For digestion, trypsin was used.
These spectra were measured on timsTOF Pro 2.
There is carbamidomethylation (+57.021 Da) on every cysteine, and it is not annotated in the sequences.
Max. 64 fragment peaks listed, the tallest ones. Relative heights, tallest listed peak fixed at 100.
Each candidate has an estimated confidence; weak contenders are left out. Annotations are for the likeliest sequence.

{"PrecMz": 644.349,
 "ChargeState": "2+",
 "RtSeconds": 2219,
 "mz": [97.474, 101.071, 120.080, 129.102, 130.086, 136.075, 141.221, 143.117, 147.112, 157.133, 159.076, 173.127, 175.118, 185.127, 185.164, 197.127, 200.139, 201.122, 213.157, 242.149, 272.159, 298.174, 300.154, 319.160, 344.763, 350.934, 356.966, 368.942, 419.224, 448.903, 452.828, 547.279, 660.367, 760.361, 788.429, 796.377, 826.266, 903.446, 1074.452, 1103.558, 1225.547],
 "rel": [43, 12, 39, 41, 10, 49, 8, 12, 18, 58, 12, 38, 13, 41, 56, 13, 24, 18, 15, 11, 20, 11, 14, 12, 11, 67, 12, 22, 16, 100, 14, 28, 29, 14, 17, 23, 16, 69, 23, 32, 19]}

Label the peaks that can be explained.
y1 = 147.112; y4 = 419.224; y5 = 547.279; y6 = 660.367; y7 = 788.429; y8 = 903.446; y10 = 1103.558; b2 = 185.127; b3 = 272.159; y1-H2O = 129.102; y1-NH3 = 130.086; y2-H2O = 200.139; y2-NH3 = 201.122; a2 = 157.133; immonium Q = 101.071

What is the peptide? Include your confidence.
1) LASLDQIQSNAK, firm

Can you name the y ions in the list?
y1, y4, y5, y6, y7, y8 and y10.

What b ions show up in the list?
b2 and b3.